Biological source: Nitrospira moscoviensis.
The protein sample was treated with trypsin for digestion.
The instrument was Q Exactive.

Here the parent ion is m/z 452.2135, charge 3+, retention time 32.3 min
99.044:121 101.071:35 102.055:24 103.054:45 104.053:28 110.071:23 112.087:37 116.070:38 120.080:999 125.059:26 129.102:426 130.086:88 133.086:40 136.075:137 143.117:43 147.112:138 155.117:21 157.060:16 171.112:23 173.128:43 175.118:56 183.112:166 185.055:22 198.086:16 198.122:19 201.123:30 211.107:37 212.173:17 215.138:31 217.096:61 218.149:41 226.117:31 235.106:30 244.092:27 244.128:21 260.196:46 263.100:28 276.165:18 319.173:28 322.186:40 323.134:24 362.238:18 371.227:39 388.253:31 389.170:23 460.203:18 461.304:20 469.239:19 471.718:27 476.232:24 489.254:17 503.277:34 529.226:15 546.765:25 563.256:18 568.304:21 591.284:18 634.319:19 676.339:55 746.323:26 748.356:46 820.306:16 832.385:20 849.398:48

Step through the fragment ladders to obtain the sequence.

In neutral form, the 3+ precursor at m/z 452.2135 has a mass of 1353.619 Da.

y-ion series, C-terminus onward, starting at 19.018 (water plus a proton):
y1 147.112: +128.094 = K
y2 260.196: +113.084 = L/I
y3 388.253: +128.057 = Q
y4 503.277: +115.024 = D
y5 634.319: +131.042 = M
y6 748.356: +114.037 = N
y7 849.398: +101.042 = T
Subtracting the last y ion from MH+: 505.23 = a gap, not read here

Combined: {505.23}TNMDQLK. These steps give only the mass of each gap. L is written for L/I.

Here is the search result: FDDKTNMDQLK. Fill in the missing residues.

505.23 = FDDK (calculated 505.217)
Its calculated mass is 1353.623 Da, and the precursor gives 1353.619.

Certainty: high, 99%
Annotation: 147.112: y1 | 260.196: y2 | 388.253: y3 | 503.277: y4 | 634.319: y5 | 748.356: y6 | 849.398: y7 | 489.254: y8^2 | 546.765: y9^2 | 263.100: b2 | 129.102: y1-H2O | 130.086: y1-NH3 | 371.227: y3-NH3 | 832.385: y7-NH3 | 235.106: a2 | 244.092: internal-DQ | 244.128: internal-DK | 460.203: internal-DDKT | 101.071: immonium Q | 104.053: immonium M | 120.080: immonium F